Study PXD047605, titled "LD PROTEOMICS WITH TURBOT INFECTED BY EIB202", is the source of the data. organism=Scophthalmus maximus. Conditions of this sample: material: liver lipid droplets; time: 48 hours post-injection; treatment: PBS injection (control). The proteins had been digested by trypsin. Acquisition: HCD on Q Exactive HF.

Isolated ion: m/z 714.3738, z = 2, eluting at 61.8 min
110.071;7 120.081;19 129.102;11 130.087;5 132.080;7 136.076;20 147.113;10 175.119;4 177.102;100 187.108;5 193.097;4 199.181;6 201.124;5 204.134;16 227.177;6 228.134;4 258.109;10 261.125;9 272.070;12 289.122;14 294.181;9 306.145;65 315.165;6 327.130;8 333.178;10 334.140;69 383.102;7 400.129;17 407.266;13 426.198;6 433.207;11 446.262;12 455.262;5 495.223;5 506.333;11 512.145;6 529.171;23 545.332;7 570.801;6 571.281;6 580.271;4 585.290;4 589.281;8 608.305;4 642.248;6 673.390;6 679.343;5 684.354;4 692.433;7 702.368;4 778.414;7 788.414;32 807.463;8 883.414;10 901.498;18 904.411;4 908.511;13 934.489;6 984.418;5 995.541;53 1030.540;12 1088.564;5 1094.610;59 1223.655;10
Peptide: (cam)-FEVSTDSVVLFK
Conf.: more likely than not, 80%
Measured neutral mass: 1426.733 Da
Fragment assignments: 120.081: immonium F; 129.102: y1-H2O; 130.087: y1-NH3; 147.113: y1; 177.102: a1; 187.108: int. VS; 294.181: y2; 306.145: a2; 334.140: b2; 407.266: y3; 433.207: b3; 506.333: y4; 692.433: y6; 807.463: y7; 904.411: b8-H2O; 908.511: y8; 995.541: y9; 1094.610: y10; 1223.655: y11